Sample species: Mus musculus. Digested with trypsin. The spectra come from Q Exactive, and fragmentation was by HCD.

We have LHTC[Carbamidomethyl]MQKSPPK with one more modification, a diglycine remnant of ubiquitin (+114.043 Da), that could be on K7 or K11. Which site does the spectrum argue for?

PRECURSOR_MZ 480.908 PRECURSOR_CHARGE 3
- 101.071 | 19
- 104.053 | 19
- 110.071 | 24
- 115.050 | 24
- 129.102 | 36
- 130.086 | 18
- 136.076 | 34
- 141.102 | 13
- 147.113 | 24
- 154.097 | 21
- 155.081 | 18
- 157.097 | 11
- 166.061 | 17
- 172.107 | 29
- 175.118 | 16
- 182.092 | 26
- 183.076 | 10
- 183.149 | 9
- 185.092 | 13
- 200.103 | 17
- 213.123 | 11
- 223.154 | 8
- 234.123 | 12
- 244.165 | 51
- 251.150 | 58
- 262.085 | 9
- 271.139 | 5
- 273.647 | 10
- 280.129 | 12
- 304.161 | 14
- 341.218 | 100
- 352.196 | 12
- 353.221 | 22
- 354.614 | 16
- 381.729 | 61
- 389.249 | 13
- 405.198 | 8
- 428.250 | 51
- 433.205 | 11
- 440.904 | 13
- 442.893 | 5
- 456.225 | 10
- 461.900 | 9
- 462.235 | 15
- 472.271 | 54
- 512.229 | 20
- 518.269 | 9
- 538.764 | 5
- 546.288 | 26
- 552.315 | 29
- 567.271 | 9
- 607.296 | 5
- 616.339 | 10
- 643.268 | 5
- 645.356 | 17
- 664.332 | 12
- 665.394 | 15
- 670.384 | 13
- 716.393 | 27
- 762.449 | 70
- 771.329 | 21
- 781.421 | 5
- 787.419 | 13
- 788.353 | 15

Placement on K7 fits y2 at 244.165, y3 at 341.218 and y4 at 428.250; placement on K11 does not. K7 is the modified position, so the peptide reads LHTC[Carbamidomethyl]MQK[GG]SPPK.

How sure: very strong, 99%
Fragment ions: [(101.071, "imm Q"), (104.053, "imm M"), (110.071, "imm H"), (129.102, "y1-18"), (130.086, "y1-17"), (147.113, "y1"), (223.154, "a2"), (244.165, "y2"), (251.150, "b2"), (341.218, "y3"), (352.196, "b3"), (428.250, "y4"), (512.229, "b4"), (643.268, "b5"), (670.384, "y5"), (771.329, "b6"), (781.421, "y6-17")]